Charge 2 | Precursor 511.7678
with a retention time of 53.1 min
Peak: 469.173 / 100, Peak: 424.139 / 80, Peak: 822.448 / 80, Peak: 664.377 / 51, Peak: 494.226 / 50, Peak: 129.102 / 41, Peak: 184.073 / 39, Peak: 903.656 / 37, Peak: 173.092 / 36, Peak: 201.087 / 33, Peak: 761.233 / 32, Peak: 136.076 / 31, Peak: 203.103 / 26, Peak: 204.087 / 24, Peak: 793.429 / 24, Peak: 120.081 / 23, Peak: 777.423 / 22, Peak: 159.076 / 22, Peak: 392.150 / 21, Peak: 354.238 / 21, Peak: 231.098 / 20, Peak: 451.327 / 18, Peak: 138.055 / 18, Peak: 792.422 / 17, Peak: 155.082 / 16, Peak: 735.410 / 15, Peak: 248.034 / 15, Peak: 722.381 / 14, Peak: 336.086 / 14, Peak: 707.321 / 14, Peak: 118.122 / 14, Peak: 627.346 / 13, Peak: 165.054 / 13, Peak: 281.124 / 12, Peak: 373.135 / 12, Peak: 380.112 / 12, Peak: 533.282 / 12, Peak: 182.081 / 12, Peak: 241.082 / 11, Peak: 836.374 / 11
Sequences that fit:
#1 AESAGPLHQL: highly likely
Theoretical neutral mass: 1021.5193 Da
Error: +1.7 ppm
Explained intensity: 20%
Cleavages seen: 3 of 9
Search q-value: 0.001
Protein's organism: Homo sapiens
Residues whose order the peaks leave open: A1-E2, G5-L10
Fragment assignments: 822.448 y8, 664.377 y6, 173.092 a2, 201.087 b2, 735.410 y7

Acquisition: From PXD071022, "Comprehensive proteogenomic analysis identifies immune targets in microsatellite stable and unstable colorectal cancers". Organism(s): Homo sapiens. The sample: material: primary tumor tissue (sigmoid colon); clinical group: colon adenocarcinoma; extract: HLA class I peptides (W6/32 immunoprecipitation). No protease digestion was performed before the peptides were measured. Tandem mass spectra were obtained on Orbitrap Ascend.